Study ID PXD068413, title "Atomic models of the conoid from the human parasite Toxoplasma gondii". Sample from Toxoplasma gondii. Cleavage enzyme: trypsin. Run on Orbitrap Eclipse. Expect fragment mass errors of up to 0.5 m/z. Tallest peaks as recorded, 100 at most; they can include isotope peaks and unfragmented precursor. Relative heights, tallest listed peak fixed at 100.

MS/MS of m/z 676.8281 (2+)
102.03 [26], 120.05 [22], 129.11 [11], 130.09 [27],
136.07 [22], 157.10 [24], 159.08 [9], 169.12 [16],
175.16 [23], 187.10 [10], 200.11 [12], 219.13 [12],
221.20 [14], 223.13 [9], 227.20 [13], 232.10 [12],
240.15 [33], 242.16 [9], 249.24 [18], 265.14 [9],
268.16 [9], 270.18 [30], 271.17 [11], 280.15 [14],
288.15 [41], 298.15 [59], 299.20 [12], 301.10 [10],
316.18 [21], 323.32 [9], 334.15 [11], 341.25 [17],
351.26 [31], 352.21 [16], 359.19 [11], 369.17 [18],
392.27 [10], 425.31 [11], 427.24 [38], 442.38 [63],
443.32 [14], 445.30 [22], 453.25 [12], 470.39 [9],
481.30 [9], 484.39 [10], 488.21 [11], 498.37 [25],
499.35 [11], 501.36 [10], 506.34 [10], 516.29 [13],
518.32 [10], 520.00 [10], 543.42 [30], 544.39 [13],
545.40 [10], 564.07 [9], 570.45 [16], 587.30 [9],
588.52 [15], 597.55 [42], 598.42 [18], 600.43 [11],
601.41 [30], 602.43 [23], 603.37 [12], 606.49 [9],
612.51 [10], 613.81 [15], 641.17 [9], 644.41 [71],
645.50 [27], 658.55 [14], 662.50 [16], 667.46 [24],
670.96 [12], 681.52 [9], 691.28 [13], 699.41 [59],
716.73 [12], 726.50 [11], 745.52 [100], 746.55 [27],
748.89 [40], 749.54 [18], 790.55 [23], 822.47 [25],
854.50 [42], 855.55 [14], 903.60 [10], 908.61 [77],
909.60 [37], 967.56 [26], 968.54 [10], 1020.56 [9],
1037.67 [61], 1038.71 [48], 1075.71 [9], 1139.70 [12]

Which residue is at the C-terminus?
The residue is arginine (R).

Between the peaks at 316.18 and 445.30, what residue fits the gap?
The gap equals 129.12 and corresponds to glutamate (E), which has a residue mass of 129.04.

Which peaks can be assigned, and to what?
ion	m/z
y1 +R	175.16
y2 +G	232.10
y4 +PL	442.38
y5 +T	543.42
y6 +T	644.41
y7 +T	745.52
y8 +Y	908.61
y9 +E	1037.67
y10^2+ +W	612.51
b2 +EW	316.18
b3 +E	445.30
y4-NH3	425.31
y9-NH3	1020.56
b2-H2O	298.15
b3-H2O	427.24
a2	288.15
imm. Y	136.07
imm. W	159.08
y4 M+1	443.32
y5 M+1	544.39
y6 M+1	645.50
y7 M+1	746.55
y8 M+1	909.60
y9 M+1	1038.71

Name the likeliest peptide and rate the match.
EWEYTTTPLGR [confident]